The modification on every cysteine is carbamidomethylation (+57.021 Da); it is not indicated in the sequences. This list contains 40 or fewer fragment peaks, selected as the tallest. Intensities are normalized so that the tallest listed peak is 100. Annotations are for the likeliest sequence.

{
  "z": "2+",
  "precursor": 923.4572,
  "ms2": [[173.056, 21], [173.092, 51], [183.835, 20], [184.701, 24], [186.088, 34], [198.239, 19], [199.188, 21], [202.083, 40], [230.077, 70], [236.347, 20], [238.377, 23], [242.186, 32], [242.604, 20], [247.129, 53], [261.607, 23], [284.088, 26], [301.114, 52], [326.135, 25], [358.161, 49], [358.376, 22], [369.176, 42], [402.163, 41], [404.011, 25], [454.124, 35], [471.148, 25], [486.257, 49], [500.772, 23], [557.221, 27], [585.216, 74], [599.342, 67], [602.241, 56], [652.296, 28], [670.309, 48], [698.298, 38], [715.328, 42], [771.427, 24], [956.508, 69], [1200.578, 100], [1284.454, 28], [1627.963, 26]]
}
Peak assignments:
- 173.056: b2
- 247.129: y2
- 301.114: AND internal
- 358.161: IED internal
- 402.163: TAND internal
- 471.148: b5-H2O
- 486.257: KIED internal
- 585.216: b6-NH3
- 602.241: b6
- 698.298: b7-NH3
- 715.328: b7
- 956.508: b9
- 1200.578: b11
First choice: GDDSNLIKIEDITANDL
Match confidence: 90%
Monoisotopic mass: 1844.9004 Da; Matched intensity: 44%; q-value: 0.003; Order not fixed by the main ion series: G1-D2, D3-L6, K8-I9, E10-D11, I12-N15, D16-L17

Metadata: Species: Caenorhabditis elegans. Experimental condition: strain: syp-4::ha(ie29); gfp::cosa-1(meIs8); genotype: HA-tagged SYP-4, GFP-tagged COSA-1; material: meiotic nuclei from germline; time: young adult (48 hours after L1); medium: peptone-enriched nematode growth medium with E. coli OP50; treatment: bait: anti-HA antibody (SYP-4::HA); extract: anti-HA immunoprecipitation, in-gel digestion. The digestion used chymotrypsin.